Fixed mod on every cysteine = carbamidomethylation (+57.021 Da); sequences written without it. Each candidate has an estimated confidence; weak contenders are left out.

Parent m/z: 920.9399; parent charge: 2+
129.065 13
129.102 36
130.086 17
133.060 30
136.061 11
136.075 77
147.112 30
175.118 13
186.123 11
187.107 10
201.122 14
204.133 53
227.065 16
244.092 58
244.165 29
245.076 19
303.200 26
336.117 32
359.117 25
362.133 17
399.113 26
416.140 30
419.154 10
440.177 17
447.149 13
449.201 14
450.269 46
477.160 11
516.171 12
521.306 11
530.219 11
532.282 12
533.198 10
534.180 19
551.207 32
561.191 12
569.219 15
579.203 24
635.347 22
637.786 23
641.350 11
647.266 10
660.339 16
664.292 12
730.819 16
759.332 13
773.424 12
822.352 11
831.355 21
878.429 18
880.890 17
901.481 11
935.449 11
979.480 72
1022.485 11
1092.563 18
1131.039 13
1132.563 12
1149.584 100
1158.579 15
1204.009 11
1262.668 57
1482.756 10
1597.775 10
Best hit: DQDGYLGITNENAFVGK
Confidence: 99%
Intensity explained: 64%; Backbone bonds with an ion: 14 of 16; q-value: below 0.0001; Protein: Carbonic anhydrase 6 (CA6, A0A671TLP4); Residues: 466-482; Order not shown by the fragments: D1-Q2, N10-E11
Peak labels:
1149.584: y11
136.075: immonium Y
979.480: y9
244.092: b2
1262.668: y12
204.133: y2
450.269: y4
129.102: y1-H2O
336.117: internal DGY
551.207: a5
416.140: b4
147.112: y1
303.200: y3
399.113: b4-NH3
359.117: b3
579.203: b5
635.347: y6
878.429: y8
1092.563: y10
130.086: y1-NH3
227.065: b2-NH3
449.201: internal DGYL
561.191: b5-H2O
1132.563: y11-NH3
186.123: y2-H2O
521.306: y5
1482.756: y14
187.107: y2-NH3
1597.775: y15
Probably mixed in: RWQGIYMSHDADGSGVICDQELPK (3+, m/z 921.43): y2 244.165, b5 641.350, b7 935.449, b8 1022.485, y10 1158.579

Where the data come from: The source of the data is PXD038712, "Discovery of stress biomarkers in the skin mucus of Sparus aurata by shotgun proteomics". The biological source of the sample is Sparus aurata. Gilthead seabream were exposed to mild and more intense levels of different stressors (overcrowding, repeated net-handling, hypoxia) in triplicate tanks, with four fish per tank sampled. Skin mucus proteomes were profiled by shotgun proteomics to find minimally invasive stress biomarkers and stress-related pathway changes. Experimental condition: material: skin mucus; treatment: hypoxia. Proteins were subjected to digestion with trypsin. Instrument of acquisition: Q Exactive.